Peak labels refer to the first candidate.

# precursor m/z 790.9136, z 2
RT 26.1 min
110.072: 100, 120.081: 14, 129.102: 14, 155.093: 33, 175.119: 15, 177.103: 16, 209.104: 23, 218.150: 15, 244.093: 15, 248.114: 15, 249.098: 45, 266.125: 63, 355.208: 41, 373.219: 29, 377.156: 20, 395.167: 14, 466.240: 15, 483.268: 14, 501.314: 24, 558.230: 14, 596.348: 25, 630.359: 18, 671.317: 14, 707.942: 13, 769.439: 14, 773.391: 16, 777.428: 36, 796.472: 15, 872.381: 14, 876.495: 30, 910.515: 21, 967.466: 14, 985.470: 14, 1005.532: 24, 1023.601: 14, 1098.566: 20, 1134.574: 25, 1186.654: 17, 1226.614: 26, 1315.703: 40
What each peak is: y2 (218.150), y3 (355.208), y4 (483.268), y5 (596.348), y7 (796.472), y8 (910.515), y9 (1023.601), y10 (1186.654), y11 (1315.703), b2 (266.125), b3 (395.167), b4 (558.230), b5 (671.317), b7 (872.381), b8 (985.470), b9 (1098.566), b10 (1226.614), y1-H2O (129.102), y4-NH3 (466.240), b2-H2O (248.114), b2-NH3 (249.098), b3-H2O (377.156), b8-H2O (967.466), internal HA (209.104), imm. H (110.072)
Putative IDs:
#1 HQEYLNSILQHAK (prob. 0.99)
Mods: none
Formula: C70H109N21O21
Precursor error: +1.2 ppm
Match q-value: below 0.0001

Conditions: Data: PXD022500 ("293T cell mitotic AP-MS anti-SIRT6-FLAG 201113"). Source organism: Homo sapiens. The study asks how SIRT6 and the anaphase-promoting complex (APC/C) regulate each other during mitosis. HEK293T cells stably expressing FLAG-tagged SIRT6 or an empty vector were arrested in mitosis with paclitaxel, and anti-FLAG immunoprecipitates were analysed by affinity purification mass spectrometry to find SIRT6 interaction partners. Recorded for this sample: strain: HEK293T; material: cells; treatment: paclitaxel (mitotic arrest); time: mitosis; medium: DMEM with 10% fetal bovine serum; extract: anti-FLAG immunoprecipitation, in-gel digest. enzyme=trypsin. The peptide ions were fragmented by HCD; the mass spectrometer was Q Exactive HF.